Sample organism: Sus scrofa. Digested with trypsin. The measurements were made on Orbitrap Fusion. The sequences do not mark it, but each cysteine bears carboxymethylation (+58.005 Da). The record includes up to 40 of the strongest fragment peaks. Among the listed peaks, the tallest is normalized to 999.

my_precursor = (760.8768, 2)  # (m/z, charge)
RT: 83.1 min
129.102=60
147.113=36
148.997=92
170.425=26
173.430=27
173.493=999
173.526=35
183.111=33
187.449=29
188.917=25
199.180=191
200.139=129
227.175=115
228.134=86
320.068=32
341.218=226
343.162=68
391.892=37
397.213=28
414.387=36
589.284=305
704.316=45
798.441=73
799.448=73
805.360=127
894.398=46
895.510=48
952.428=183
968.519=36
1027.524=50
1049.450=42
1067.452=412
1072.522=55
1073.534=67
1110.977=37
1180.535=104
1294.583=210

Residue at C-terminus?
Lysine, written K.

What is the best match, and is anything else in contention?
#1 LINIDFTDPEESK [near certain]

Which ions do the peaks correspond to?
129.102 [y1-H2O]; 147.113 [y1]; 199.180 [a2]; 200.139 [IN-CO internal]; 227.175 [b2]; 228.134 [IN internal]; 341.218 [b3]; 343.162 [NID internal]; 589.284 [y5]; 704.316 [y6]; 805.360 [y7]; 952.428 [y8]; 1049.450 [y9-H2O]; 1067.452 [y9]; 1180.535 [y10]; 1294.583 [y11]